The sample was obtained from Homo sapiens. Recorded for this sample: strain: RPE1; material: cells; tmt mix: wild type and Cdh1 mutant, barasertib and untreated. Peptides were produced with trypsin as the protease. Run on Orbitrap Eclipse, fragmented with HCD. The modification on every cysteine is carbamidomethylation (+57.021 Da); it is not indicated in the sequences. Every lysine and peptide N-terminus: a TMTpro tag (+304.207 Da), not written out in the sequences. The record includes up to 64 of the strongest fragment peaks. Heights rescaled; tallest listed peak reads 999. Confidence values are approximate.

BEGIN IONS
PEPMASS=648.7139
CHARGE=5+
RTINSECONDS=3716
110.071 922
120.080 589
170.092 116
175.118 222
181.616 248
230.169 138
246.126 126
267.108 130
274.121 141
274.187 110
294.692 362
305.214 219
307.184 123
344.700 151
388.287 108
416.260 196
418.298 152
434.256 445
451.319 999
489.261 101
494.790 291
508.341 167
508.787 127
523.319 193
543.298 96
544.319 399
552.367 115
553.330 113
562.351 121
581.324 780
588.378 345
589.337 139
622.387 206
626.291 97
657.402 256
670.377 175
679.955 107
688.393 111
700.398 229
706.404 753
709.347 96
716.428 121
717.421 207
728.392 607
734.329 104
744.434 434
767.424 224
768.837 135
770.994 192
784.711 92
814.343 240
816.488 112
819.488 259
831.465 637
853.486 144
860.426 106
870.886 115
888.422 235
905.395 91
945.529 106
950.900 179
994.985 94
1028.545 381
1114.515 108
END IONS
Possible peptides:
1. EFFCPEHSECICHICLVEHK [0.99]
Modified residues: only the fixed ones | Calculated monoisotopic mass: 3238.5317 Da | Error: +0.4 ppm | Share of listed intensity explained: 54% | Bonds covered: 16 of 19 | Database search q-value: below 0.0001 | Organism: Homo sapiens | Residues whose order the peaks leave open: P5-E6, S8-E9, I14-C15
Fragment annotation: 110.071 -> imm. H, 120.080 -> imm. F, 246.126 -> int. CI-CO, 267.108 -> int. EH, 274.121 -> int. CI, 294.692 -> y2++, 305.214 -> whole tag, 434.256 -> b1, 451.319 -> y1, 553.330 -> a2, 581.324 -> b2, 588.378 -> y2, 626.291 -> b7++, 670.377 -> y8++, 679.955 -> b13+++, 700.398 -> a3, 709.347 -> y14+++, 717.421 -> y3, 728.392 -> b3, 734.329 -> b9++, 770.994 -> b15+++, 784.711 -> y16+++, 814.343 -> b10++, 816.488 -> y4, 860.426 -> a4, 870.886 -> b11++, 888.422 -> b4, 950.900 -> b12++, 994.985 -> y13++, 1114.515 -> b6